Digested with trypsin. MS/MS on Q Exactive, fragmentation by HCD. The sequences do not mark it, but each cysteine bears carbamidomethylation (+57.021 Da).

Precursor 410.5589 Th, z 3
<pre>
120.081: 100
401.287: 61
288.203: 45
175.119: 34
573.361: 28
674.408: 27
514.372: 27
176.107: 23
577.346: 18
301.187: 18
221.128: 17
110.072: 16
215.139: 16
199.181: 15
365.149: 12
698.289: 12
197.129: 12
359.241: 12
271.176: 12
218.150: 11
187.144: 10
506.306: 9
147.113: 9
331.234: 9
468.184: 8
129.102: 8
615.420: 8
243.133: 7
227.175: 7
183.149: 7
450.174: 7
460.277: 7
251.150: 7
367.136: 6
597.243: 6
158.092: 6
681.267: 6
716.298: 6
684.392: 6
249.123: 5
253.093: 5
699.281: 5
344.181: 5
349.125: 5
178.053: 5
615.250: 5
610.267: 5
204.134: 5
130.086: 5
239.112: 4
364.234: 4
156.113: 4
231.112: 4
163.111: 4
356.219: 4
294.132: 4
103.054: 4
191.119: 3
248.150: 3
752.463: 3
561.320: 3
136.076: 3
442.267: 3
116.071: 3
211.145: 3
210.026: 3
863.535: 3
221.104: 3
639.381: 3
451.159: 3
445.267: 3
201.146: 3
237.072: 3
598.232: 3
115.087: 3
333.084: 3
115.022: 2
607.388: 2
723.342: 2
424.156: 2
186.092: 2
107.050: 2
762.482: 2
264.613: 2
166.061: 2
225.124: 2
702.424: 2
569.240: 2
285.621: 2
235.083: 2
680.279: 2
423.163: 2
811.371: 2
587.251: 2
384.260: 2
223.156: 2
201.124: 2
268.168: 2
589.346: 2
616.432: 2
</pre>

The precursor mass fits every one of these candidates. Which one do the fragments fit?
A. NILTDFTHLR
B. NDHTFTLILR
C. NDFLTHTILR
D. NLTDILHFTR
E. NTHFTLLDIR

B, namely NDHTFTLILR.

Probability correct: 99%
Peaks accounted for: 110.072 = imm. H; 120.081 = imm. F; 158.092 = y1-NH3; 175.119 = y1; 187.144 = internal TL-CO; 197.129 = internal TL-H2O; 199.181 = internal LI-CO; 201.146 = y3^2; 215.139 = internal TL; 221.104 = internal HT-H2O; 221.128 = internal TF-CO; 227.175 = internal LI; 231.112 = internal TF-H2O; 239.112 = internal HT; 249.123 = internal TF; 253.093 = internal DH; 271.176 = y2-NH3; 288.203 = y2; 349.125 = b3-H2O; 367.136 = b3; 384.260 = y3-NH3; 401.287 = y3; 450.174 = b4-H2O; 451.159 = b4-NH3; 468.184 = b4; 514.372 = y4; 597.243 = b5-H2O; 615.250 = b5; 615.420 = y5; 698.289 = b6-H2O; 716.298 = b6; 762.482 = y6; 811.371 = b7-H2O; 863.535 = y7